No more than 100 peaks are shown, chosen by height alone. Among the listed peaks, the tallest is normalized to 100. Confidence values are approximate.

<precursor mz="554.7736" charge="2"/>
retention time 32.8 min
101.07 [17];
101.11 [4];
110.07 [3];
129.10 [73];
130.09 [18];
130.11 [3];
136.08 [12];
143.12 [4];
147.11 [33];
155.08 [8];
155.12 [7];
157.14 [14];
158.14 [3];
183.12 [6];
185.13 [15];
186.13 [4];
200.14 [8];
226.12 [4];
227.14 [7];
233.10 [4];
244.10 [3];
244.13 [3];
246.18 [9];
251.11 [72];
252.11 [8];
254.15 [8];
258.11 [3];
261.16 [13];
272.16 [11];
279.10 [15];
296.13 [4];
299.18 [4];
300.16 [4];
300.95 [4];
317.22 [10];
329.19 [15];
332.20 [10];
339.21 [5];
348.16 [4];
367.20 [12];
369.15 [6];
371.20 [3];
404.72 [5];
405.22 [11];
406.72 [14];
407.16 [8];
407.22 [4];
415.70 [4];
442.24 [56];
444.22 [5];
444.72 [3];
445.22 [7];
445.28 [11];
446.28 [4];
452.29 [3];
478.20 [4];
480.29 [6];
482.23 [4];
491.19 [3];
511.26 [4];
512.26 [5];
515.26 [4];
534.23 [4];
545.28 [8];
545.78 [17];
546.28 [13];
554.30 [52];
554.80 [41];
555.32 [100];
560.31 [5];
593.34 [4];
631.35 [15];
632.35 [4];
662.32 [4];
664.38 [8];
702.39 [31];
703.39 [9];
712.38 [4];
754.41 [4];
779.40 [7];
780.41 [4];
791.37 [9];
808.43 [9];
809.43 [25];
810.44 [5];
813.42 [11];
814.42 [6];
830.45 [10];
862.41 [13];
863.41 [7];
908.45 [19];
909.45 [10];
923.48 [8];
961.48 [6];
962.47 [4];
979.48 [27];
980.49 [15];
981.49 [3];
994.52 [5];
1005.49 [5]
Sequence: DYQAADLANK
Confidence in the match: 0.99
Modified residues: none; Formula: C47H73N13O18; Theoretical neutral mass: 1107.5197 Da; Mass error: +11.7 ppm; Share of listed intensity explained: 36%; Bond coverage: 8 of 9; Neutral mass: 1107.533 Da; Order not shown by the fragments: D1-Y2
Annotated peaks:
  147.11 y1+
  261.16 y2+
  332.20 y3+
  445.28 y4+
  560.31 y5+
  631.35 y6+
  702.39 y7+
  830.45 y8+
  279.10 b2+
  407.16 b3+
  478.20 b4+
  129.10 y1-H2O+
  130.09 y1-NH3+
  244.13 y2-NH3+
  813.42 y8-NH3+
  406.72 y8-H2O++
  251.11 a2+
  258.11 int. AAD
  299.18 int. LAN
  300.16 int. ADL
  371.20 int. AADL
  101.07 Imm-Q
  101.11 Imm-K
  136.08 Imm-Y
  130.11 y1-H2O+ isotope
  252.11 a2+ isotope
  407.22 y8-H2O++ isotope
  632.35 y6+ isotope
  703.39 y7+ isotope

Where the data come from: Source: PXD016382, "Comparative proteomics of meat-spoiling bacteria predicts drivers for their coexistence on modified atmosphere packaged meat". The sample: material: bacterial cells; medium: meat simulation medium; time: exponential growth phase. Digest: trypsin. Tandem mass spectra were obtained on Q Exactive HF-X by means of HCD fragmentation.